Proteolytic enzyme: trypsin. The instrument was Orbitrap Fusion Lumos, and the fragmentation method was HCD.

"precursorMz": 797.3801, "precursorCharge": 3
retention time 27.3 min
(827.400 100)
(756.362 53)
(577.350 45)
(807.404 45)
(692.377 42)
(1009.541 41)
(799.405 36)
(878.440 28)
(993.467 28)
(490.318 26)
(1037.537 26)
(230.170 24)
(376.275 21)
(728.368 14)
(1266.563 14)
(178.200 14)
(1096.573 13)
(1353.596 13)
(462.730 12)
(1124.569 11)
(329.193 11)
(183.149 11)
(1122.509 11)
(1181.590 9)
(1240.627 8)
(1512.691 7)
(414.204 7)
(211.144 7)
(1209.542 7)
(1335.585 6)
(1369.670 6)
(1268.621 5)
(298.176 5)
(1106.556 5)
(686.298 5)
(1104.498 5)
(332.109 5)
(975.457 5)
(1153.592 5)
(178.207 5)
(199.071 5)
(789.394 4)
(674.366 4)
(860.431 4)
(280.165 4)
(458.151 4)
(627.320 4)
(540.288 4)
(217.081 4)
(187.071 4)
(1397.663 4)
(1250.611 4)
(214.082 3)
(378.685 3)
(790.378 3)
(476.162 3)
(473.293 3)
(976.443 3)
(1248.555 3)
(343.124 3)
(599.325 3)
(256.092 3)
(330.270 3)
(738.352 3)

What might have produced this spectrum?
* TARPNSEAPLSGSEDADDSNK[TMT6plex] (99%)

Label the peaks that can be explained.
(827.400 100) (b8)
(756.362 53) (b7)
(577.350 45) (y3)
(807.404 45) (y5)
(692.377 42) (y4)
(1009.541 41) (a10)
(799.405 36) (a8)
(878.440 28) (y6)
(993.467 28) (y7)
(490.318 26) (y2)
(1037.537 26) (b10)
(230.170 24) (intact tag)
(376.275 21) (y1)
(728.368 14) (a7)
(1266.563 14) (y10)
(178.200 14) (?)
(1096.573 13) (a11)
(1353.596 13) (y11)
(462.730 12) (b9²⁺)
(1124.569 11) (b11)
(329.193 11) (b3)
(183.149 11) (int. PL-CO)
(1122.509 11) (y8)
(1181.590 9) (b12)
(1240.627 8) (a13)
(1512.691 7) (b15)
(414.204 7) (b8²⁺)
(211.144 7) (int. PL)
(1209.542 7) (y9)
(1335.585 6) (y11-H2O)
(1369.670 6) (a14)
(1268.621 5) (b13)
(298.176 5) (int. PLS)
(1106.556 5) (b11-H2O)
(686.298 5) (?)
(1104.498 5) (y8-H2O)
(332.109 5) (int. SED)
(975.457 5) (y7-H2O)
(1153.592 5) (a12)
(178.207 5) (?)
(199.071 5) (int. SE-H2O)
(789.394 4) (y5-H2O)
(674.366 4) (y4-H2O)
(860.431 4) (y6-H2O)
(280.165 4) (int. PLS-H2O)
(458.151 4) (?)
(627.320 4) (b6)
(540.288 4) (b5)
(217.081 4) (int. SE)
(187.071 4) (int. DA)
(1397.663 4) (b14)
(1250.611 4) (b13-H2O)
(214.082 3) (?)
(378.685 3) (b7²⁺)
(790.378 3) (y5-NH3)
(476.162 3) (?)
(473.293 3) (y2-NH3)
(976.443 3) (y7-NH3)
(1248.555 3) (y10-H2O)
(343.124 3) (?)
(599.325 3) (a6)
(256.092 3) (?)
(330.270 3) (?)
(738.352 3) (b7-H2O)

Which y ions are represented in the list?
y1, y2, y3, y4, y5, y6, y7, y8, y9, y10 and y11.